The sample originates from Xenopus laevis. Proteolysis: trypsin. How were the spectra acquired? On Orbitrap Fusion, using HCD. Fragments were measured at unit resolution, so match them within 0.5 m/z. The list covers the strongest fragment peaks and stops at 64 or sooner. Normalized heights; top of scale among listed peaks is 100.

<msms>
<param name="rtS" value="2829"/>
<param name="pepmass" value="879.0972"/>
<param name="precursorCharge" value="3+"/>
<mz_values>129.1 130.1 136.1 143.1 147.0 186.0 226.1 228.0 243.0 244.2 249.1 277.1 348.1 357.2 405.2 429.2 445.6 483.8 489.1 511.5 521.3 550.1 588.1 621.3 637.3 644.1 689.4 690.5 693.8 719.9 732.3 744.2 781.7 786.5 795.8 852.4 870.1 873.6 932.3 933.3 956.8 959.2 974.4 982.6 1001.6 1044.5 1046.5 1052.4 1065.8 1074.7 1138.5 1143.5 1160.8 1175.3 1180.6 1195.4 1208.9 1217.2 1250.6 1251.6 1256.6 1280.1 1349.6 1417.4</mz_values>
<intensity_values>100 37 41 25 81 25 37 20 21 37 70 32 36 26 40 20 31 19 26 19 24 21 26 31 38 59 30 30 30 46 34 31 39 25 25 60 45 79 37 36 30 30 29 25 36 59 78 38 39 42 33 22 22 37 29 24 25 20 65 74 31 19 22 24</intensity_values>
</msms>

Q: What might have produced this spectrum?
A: LYAMHQEGNKNVGFDIEAETAAVK, 99%

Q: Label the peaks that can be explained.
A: 129.1 is y1-H2O, 147.0 is y1, 1046.5 is y10, 249.1 is a2, 1250.6 is y12, 1044.5 is b9, 644.1 is b11++, 719.9 is y20+++, 136.1 is Y immonium, 348.1 is b3, 732.3 is y14++, 277.1 is b2, 693.8 is b12++, 689.4 is y7, 974.4 is b17++, 489.1 is y5, 786.5 is b14-H2O++, 795.8 is b14++, 1195.4 is b22++, 1349.6 is y13

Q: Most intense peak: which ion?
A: m/z 129.1: y1-H2O, the last residue (K), charge 1+ after loss of water.

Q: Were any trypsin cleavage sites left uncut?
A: Missed after K10; count 1.

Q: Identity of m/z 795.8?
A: That peak, m/z 795.8, is b14++: the first 14 residues (LYAMHQEGNKNVGF), charge 2+.

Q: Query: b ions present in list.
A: b2, b3, b9, b11, b12, b14, b17 and b22.